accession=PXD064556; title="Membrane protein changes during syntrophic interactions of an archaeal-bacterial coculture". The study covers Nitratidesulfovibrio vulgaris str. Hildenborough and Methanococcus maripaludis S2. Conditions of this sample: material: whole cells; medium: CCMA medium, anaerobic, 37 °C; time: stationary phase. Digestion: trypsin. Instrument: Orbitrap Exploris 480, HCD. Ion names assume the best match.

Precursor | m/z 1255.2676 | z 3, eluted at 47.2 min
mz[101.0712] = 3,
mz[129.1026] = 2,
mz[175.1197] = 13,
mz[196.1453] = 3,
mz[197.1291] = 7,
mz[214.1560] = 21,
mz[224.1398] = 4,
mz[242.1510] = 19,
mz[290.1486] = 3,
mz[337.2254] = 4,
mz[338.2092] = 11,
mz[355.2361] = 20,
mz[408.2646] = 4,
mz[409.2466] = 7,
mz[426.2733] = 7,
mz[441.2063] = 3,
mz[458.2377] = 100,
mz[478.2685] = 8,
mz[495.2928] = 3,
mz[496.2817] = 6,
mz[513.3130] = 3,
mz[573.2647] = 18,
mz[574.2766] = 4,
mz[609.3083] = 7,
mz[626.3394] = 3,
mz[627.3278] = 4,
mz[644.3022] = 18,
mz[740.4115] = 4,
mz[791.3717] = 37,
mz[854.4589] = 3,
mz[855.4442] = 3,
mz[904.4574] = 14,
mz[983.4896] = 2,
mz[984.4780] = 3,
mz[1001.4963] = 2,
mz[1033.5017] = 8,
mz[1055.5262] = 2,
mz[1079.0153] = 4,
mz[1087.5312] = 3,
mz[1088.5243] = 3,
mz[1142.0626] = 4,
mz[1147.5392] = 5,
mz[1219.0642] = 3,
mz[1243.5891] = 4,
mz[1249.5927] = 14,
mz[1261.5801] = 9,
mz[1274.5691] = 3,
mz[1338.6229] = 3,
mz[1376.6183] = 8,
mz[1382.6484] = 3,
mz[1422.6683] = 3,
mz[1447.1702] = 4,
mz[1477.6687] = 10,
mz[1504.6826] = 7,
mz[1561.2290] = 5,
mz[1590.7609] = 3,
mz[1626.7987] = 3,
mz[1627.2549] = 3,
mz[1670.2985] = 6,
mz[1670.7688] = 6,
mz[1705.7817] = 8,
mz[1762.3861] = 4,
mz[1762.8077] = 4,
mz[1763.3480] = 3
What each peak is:
175.1197: y(1)
290.1486: y(2)
458.2377: y(4)
573.2647: y(5)
644.3022: y(6)
791.3717: y(7)
904.4574: y(8)
1033.5017: y(9)
1147.5392: y(10)
574.2766: y(10)^2
1261.5801: y(11)
1376.6183: y(12)
1477.6687: y(13)
1590.7609: y(14)
1705.7817: y(15)
242.1510: b(2)
355.2361: b(3)
426.2733: b(4)
513.3130: b(5)
1001.4963: b(9)
1087.5312: b(20)^2
441.2063: y(4)-17
1243.5891: y(11)-18
224.1398: b(2)-18
337.2254: b(3)-18
338.2092: b(3)-17
408.2646: b(4)-18
409.2466: b(4)-17
495.2928: b(5)-18
496.2817: b(5)-17
626.3394: b(6)-18
627.3278: b(6)-17
740.4115: b(7)-17
854.4589: b(8)-18
855.4442: b(8)-17
983.4896: b(9)-18
984.4780: b(9)-17
1055.5262: b(10)-17
1079.0153: b(20)-17^2
101.0712: a(1)
214.1560: a(2)
1249.5927: parent-17^3
Proposed peptide: QLLASMLDEAQQKGDSTLEDLTDNNEIFADPADR, 0.99
Modified residues: none; Chemical formula: C157H251N43O62S; Calculated mass: 3762.7530 Da; Mass error: +7.4 ppm; Explained intensity: 82%; Backbone bonds with an ion: 19 of 33; Source protein: RNA polymerase-binding transcription factor DksA (dksA, Q72A47); Species: Nitratidesulfovibrio vulgaris; Stretches of unproven order: Q1-L2, M6-E9, A10-E19, P31-A32